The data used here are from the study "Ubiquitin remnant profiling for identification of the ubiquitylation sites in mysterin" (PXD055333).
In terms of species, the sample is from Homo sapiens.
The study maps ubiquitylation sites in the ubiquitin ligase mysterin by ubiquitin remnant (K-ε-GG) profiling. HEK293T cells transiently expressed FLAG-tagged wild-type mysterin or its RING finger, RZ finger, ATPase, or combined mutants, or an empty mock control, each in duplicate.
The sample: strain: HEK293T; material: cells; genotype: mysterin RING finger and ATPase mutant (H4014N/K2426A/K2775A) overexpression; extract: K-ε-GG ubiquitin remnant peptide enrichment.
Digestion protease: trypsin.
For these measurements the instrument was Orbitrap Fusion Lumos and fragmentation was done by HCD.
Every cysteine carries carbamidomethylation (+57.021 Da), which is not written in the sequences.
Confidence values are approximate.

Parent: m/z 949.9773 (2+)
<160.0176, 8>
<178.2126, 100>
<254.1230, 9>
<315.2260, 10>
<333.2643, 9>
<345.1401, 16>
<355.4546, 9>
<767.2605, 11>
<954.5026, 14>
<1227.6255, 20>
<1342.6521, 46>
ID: TENLVDSSVTFK(gg)TTSR
Est. probability: 90%
Competing matches: none in contention
PTMs: a diglycine remnant of ubiquitin on K12
Precursor error: +1.0 ppm
Intensity explained: 38%
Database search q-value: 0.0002
Neutral mass: 1897.940 Da
Matched peaks:
<160.0176, 8> "?"
<178.2126, 100> "?"
<254.1230, 9> "?"
<315.2260, 10> "?"
<333.2643, 9> "?"
<345.1401, 16> "b3"
<355.4546, 9> "?"
<767.2605, 11> "?"
<954.5026, 14> "y7"
<1227.6255, 20> "y10"
<1342.6521, 46> "y11"